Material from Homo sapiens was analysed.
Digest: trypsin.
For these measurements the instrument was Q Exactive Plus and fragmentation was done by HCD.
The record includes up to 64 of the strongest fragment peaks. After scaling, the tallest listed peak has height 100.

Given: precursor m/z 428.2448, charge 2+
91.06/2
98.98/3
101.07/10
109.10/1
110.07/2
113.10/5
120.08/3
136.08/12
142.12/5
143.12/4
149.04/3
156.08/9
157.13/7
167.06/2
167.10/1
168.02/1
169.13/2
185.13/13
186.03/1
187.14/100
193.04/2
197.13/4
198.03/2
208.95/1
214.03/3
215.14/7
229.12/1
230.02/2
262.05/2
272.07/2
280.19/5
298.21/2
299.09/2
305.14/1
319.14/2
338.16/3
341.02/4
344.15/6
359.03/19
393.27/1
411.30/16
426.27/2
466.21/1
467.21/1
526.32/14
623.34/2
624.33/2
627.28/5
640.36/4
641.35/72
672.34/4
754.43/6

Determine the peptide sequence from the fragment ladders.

Precursor m/z = 428.2448, charge = 2+, neutral mass = 854.475 Da.

y ladder (C-terminus first), start = water + proton (19.018):
y1 185.13: +166.11 = R(+10.01)
y2 298.21: +113.08 = L/I
y3 411.30: +113.09 = L/I
y4 526.32: +115.02 = D
y5 641.35: +115.03 = D
y6 754.43: +113.08 = L/I
Subtracting the last y ion from MH+: 101.05 = T

The matched peptide reads TIDDLLR[Label:13C(6)15N(4)] and has a calculated mass of 854.474 Da. Note that the steps do not separate L from I.

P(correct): 99%
Annotated peaks: 185.13 y1; 187.14 a2; 197.13 b2-H2O; 215.14 b2; 229.12 internal-ID; 298.21 y2; 344.15 internal-IDD; 411.30 y3; 526.32 y4; 623.34 y5-H2O; 624.33 y5-NH3; 641.35 y5; 754.43 y6